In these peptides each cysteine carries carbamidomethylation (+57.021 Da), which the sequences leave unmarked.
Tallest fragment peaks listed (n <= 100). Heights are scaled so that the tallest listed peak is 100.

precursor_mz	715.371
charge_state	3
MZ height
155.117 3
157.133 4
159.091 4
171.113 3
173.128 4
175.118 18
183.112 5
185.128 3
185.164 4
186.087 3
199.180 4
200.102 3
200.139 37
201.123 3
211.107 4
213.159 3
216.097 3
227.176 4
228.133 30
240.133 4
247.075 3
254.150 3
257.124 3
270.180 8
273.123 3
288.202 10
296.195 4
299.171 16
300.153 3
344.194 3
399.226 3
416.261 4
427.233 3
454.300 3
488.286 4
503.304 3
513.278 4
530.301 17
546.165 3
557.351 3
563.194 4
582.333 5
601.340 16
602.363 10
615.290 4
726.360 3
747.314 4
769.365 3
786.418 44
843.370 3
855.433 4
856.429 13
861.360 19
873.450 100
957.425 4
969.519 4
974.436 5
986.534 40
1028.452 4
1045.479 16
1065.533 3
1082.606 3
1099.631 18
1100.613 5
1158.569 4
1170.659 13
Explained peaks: 873.450 y8, 786.418 y7, 986.534 y9, 200.139 a2, 228.133 b2, 861.360 b8, 175.118 y1, 530.301 y4, 1045.479 b10, 299.171 b3, 601.340 y5, 856.429 y8-17, 1170.659 y11, 288.202 y2, 183.112 int LS-18, 974.436 b9, 1158.569 b11, 199.180 int LL-28, 211.107 b2-17, 173.128 int LS-28, 1028.452 b10-17, 227.176 int LL, 855.433 y8-18, 513.278 y4-17, 157.133 int LA-28, 416.261 y3, 615.290 b6, 201.123 int LS, 300.153 int DLA, 186.087 int QG, 185.128 int LA, 257.124 int AQG, 427.233 b4, 200.102 int AQ, 247.075 int MD
Putative peptide: NLAQGMMDLALLSANANQLR
Probability: 0.99
Other contenders: none found
Modified residues: none
Calculated mass: 2143.0878 Da
Explained intensity: 78%
Bonds covered: 15 of 19
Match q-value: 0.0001
Measured neutral mass: 2143.091 Da

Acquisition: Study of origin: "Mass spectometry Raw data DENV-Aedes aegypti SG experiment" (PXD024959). Organisms in this study: Aedes aegypti and Dengue virus. Cleaved with trypsin.